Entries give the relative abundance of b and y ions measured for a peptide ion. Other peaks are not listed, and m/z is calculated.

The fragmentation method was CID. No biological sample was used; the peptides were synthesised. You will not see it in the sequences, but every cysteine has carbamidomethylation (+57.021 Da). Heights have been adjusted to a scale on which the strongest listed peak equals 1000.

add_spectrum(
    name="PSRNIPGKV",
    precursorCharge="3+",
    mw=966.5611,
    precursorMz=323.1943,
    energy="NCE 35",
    mz_values=[400.255, 284.664, 435.761, 425.748, 200.631, 246.181, 568.320, 228.122, 455.236, 303.203, 392.245, 118.086, 333.190, 361.701],
    intensity_values=[1000, 780, 700, 340, 260, 260, 200, 100, 100, 60, 60, 40, 40, 20],
    ann=["y4", "b5^2+", "y8^2+", "b8^2+", "y4^2+", "y2", "b5", "b4^2+", "b4", "y3", "y7^2+", "y1", "b6^2+", "b7^2+"]
)

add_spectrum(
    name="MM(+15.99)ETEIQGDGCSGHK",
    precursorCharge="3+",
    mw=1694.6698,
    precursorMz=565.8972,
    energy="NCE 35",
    mz_values=[709.304, 817.326, 782.822, 529.738, 644.783, 638.216, 751.300, 473.196, 775.289, 323.142, 279.083, 409.167, 509.173, 760.304, 428.225, 945.384, 380.656, 408.126, 594.259, 645.277, 879.359, 214.616, 1051.407, 341.193, 588.256, 284.172],
    intensity_values=[1000, 920, 793, 556, 556, 540, 397, 286, 254, 238, 222, 222, 175, 159, 127, 127, 111, 95, 79, 79, 79, 63, 63, 48, 48, 16],
    ann=["y13^2+", "y8", "y14^2+", "y10^2+", "y12^2+", "b5", "b6", "y9^2+", "b14^2+", "y6^2+", "b2", "y8^2+", "b4", "y7", "y4", "y9", "y7^2+", "b3", "y11^2+", "y6", "b7", "y4^2+", "b9", "y3", "y5", "y2"]
)

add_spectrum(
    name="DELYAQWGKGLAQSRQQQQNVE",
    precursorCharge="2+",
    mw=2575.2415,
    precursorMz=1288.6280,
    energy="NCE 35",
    mz_values=[1231.115, 1215.101, 1485.740, 1165.567, 1166.593, 1670.857, 1315.635, 1028.520, 1116.539, 1108.546, 906.399, 1110.051, 1244.598, 1856.936, 928.972, 1029.507, 1044.516, 1613.835, 1148.537, 1261.621, 1428.719, 963.421, 1703.850, 592.261, 720.320, 1959.967, 993.001, 1831.909, 521.224, 1091.516, 1460.717, 852.429, 980.487, 1332.658, 1984.995, 807.421, 835.932, 1547.749, 617.289, 743.374, 774.378, 916.458],
    intensity_values=[1000, 610, 610, 540, 430, 390, 290, 270, 250, 210, 180, 170, 170, 160, 140, 140, 120, 100, 90, 90, 90, 80, 70, 60, 60, 60, 50, 50, 40, 40, 40, 30, 30, 30, 30, 20, 20, 20, 10, 10, 10, 10],
    ann=["y21^2+", "b21^2+", "y13", "b20^2+", "y20^2+", "y15", "y11", "y18^2+", "y9", "b19^2+", "b7", "y19^2+", "y10", "y16", "y16^2+", "y8", "b18^2+", "y14", "b10", "b11", "y12", "b8", "b15", "b5", "b6", "b17", "y17^2+", "b16", "b4", "b9", "b13", "b15^2+", "b17^2+", "b12", "y17", "y14^2+", "y15^2+", "b14", "y5", "y13^2+", "b14^2+", "b16^2+"]
)

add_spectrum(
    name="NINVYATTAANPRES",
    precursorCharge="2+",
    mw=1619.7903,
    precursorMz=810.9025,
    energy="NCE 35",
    mz_values=[488.246, 602.289, 1133.559, 673.326, 1019.516, 1180.559, 744.363, 946.459, 948.479, 1017.496, 845.411, 758.381, 441.246, 675.346, 776.394, 877.441, 604.309, 1393.671, 342.177, 693.860, 1279.628, 391.194, 697.339, 1386.712, 590.783, 1230.611],
    intensity_values=[1000, 580, 580, 490, 350, 280, 260, 210, 200, 190, 170, 120, 110, 90, 80, 80, 60, 50, 40, 30, 30, 20, 20, 20, 10, 10],
    ann=["y4", "y5", "b11", "y6", "b10", "y11", "y7", "y9", "b9", "y10", "y8", "b14^2+", "b4", "b6", "b7", "b8", "b5", "y13", "b3", "b13^2+", "y12", "y3", "y13^2+", "b13", "y11^2+", "b12"]
)

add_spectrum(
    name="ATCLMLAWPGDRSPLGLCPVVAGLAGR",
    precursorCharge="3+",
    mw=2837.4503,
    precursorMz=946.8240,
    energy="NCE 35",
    mz_values=[1039.552, 839.510, 1000.481, 1075.070, 920.466, 999.540, 811.962, 1131.612, 761.368, 690.331, 1169.646, 863.924, 1197.133, 835.413, 1183.594, 544.320, 643.389, 1379.783, 869.475, 473.283, 500.274, 1253.675, 1268.647, 577.247, 1112.625, 1148.076, 1466.815, 733.911, 778.871, 897.986, 1098.542, 1282.730, 1459.682, 420.259, 742.457, 1101.522, 1304.166, 416.262, 446.207, 730.345, 1044.500, 1332.677, 1669.819, 1839.924, 556.816, 585.327, 1216.549, 1333.690],
    intensity_values=[1000, 660, 610, 560, 400, 360, 350, 270, 240, 170, 150, 130, 120, 110, 100, 90, 80, 80, 70, 60, 60, 60, 60, 50, 50, 50, 50, 40, 40, 40, 40, 40, 40, 30, 30, 30, 30, 20, 20, 20, 20, 20, 20, 20, 10, 10, 10, 10],
    ann=["y20^2+", "y9", "b18^2+", "y21^2+", "b17^2+", "y10", "y16^2+", "y22^2+", "b7", "b6", "y12", "b16^2+", "y23^2+", "b15^2+", "b22^2+", "y6", "y7", "y14", "y17^2+", "y5", "y10^2+", "y24^2+", "b24^2+", "b5", "y11", "b21^2+", "y15", "y15^2+", "b14^2+", "y18^2+", "b20^2+", "y13", "b13", "y9^2+", "y8", "b10", "b25^2+", "y4", "b4", "b13^2+", "b9", "b26^2+", "b15", "b17", "y11^2+", "y12^2+", "b11", "y25^2+"]
)

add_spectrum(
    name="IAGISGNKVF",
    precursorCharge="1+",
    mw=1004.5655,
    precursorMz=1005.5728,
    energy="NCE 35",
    mz_values=[840.494, 741.425, 821.452, 651.346, 613.330, 564.314, 892.489, 764.430],
    intensity_values=[1000, 250, 140, 80, 50, 30, 30, 20],
    ann=["b9", "b8", "y8", "y6", "b7", "y5", "y9", "y7"]
)

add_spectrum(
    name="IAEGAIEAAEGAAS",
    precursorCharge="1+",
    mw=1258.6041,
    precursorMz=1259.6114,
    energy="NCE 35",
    mz_values=[1154.569, 1083.532, 955.473, 1012.495, 826.430, 755.393, 684.356, 555.314, 705.305, 1075.490],
    intensity_values=[1000, 880, 230, 210, 150, 90, 30, 20, 20, 10],
    ann=["b13", "b12", "b10", "b11", "b9", "b8", "b7", "b6", "y8", "y12"]
)

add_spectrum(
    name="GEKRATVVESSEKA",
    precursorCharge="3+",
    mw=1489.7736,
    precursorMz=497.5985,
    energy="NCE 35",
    mz_values=[637.323, 485.769, 701.370, 572.801, 371.714, 421.248, 521.257, 650.299, 529.285, 218.150, 749.368, 742.421, 434.225, 841.489, 471.267, 970.532, 347.193, 588.815, 643.352, 187.071, 322.180, 652.862],
    intensity_values=[1000, 631, 428, 274, 202, 202, 202, 190, 131, 95, 95, 83, 71, 60, 48, 36, 24, 24, 24, 12, 12, 12],
    ann=["b12^2+", "b9^2+", "b13^2+", "b11^2+", "b7^2+", "b8^2+", "y5", "y6", "b10^2+", "y2", "y7", "b7", "y4", "b8", "b4", "b9", "y3", "y11^2+", "b6", "b2", "b6^2+", "y12^2+"]
)

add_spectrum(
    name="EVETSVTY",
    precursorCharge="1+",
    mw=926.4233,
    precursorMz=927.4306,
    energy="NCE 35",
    mz_values=[746.357, 645.309, 546.241, 570.277, 699.320, 459.209, 358.161, 382.197],
    intensity_values=[1000, 980, 160, 160, 100, 80, 60, 20],
    ann=["b7", "b6", "b5", "y5", "y6", "b4", "b3", "y3"]
)

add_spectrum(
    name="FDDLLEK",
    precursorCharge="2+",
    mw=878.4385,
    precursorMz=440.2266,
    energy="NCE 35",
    mz_values=[617.350, 732.377, 263.103, 733.340, 389.239, 378.130, 502.324, 276.155, 604.298, 147.113, 491.214, 366.692],
    intensity_values=[1000, 460, 370, 220, 150, 110, 100, 70, 70, 60, 60, 10],
    ann=["y5", "y6", "b2", "b6", "y3", "b3", "y4", "y2", "b5", "y1", "b4", "y6^2+"]
)

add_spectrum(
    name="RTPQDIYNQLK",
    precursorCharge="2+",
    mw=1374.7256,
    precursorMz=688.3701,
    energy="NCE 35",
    mz_values=[598.294, 778.446, 711.378, 1116.543, 1229.627, 874.442, 558.775, 988.485, 665.362, 615.317, 494.746, 1118.584, 502.298, 260.197, 483.267, 1219.632, 258.156, 356.193, 388.255, 559.796, 893.473, 437.725, 355.209, 610.320],
    intensity_values=[1000, 740, 490, 470, 360, 340, 320, 190, 170, 150, 140, 120, 110, 90, 80, 70, 40, 40, 40, 40, 40, 30, 10, 10],
    ann=["b5", "y6", "b6", "b9", "b10", "b7", "b9^2+", "b8", "y5", "b10^2+", "b8^2+", "y9", "y4", "y2", "b4", "y10", "b2", "b6^2+", "y3", "y9^2+", "y7", "b7^2+", "b3", "y10^2+"]
)

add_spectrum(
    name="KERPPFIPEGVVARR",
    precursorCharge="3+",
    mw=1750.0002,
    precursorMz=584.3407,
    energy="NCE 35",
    mz_values=[669.388, 442.259, 329.211, 788.952, 498.801, 868.504, 414.246, 572.335, 434.756, 883.511, 501.326, 755.420, 811.960, 1094.599, 576.314, 657.415, 175.119, 483.282, 547.803, 402.257, 378.214, 620.862, 625.848, 747.439, 251.166, 675.382, 710.901, 786.458, 511.299, 600.394, 300.701, 331.220, 393.733, 608.352, 256.153, 258.145, 1151.621, 1250.689],
    intensity_values=[1000, 730, 580, 540, 460, 450, 270, 260, 190, 190, 170, 170, 150, 130, 120, 120, 100, 100, 100, 90, 70, 70, 70, 60, 50, 50, 50, 50, 40, 30, 20, 20, 20, 20, 10, 10, 10, 10],
    ann=["y12^2+", "y8^2+", "y6^2+", "b14^2+", "y9^2+", "b7", "b3", "y10^2+", "b7^2+", "y8", "y4", "b6", "y14^2+", "b9", "b10^2+", "y6", "y1", "b8^2+", "b9^2+", "y3", "b6^2+", "y11^2+", "b11^2+", "y13^2+", "y4^2+", "b12^2+", "b13^2+", "y7", "b4", "y5", "y5^2+", "y2", "y7^2+", "b5", "b4^2+", "b2", "b10", "b11"]
)

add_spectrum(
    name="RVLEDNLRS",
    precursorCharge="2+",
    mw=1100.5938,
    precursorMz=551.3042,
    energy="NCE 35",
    mz_values=[489.278, 613.330, 498.303, 604.305, 727.373, 840.457, 846.432, 945.500, 369.261, 245.143, 733.348, 375.235, 256.177],
    intensity_values=[1000, 1000, 877, 193, 193, 175, 140, 140, 70, 53, 53, 35, 18],
    ann=["y4", "b5", "b4", "y5", "b6", "b7", "y7", "y8", "b3", "y4^2+", "y6", "y3", "b2"]
)